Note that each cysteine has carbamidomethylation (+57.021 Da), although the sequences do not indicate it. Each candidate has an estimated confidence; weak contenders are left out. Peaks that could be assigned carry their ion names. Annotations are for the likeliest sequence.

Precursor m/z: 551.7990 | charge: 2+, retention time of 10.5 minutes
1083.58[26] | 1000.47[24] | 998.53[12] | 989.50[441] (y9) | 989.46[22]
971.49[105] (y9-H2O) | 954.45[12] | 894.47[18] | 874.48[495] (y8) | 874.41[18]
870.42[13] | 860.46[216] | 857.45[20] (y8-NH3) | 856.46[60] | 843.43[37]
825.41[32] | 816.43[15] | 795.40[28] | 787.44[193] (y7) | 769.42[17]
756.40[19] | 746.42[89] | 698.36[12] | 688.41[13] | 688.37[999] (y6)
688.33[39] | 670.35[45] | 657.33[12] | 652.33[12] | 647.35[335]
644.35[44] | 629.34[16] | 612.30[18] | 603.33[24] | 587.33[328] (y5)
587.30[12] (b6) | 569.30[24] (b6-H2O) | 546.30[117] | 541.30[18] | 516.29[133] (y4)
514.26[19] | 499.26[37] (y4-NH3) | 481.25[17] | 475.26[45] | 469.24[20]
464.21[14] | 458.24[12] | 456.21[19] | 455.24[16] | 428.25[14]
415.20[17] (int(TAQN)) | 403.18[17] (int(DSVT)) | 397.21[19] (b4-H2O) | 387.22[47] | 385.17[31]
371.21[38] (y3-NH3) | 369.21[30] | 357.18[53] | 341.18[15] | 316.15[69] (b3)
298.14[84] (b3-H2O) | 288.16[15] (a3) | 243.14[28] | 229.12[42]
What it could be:
1. IDSVTAQNVR (99%)
PTMs: none
Calculated monoisotopic mass: 1101.5778 Da
Share of listed intensity explained: 63%
Cleavages seen: 6 of 9
Precursor neutral mass: 1101.583 Da
Order taken from the database: Q7-R10

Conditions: The protease here was trypsin. Spectra from timsTOF Pro.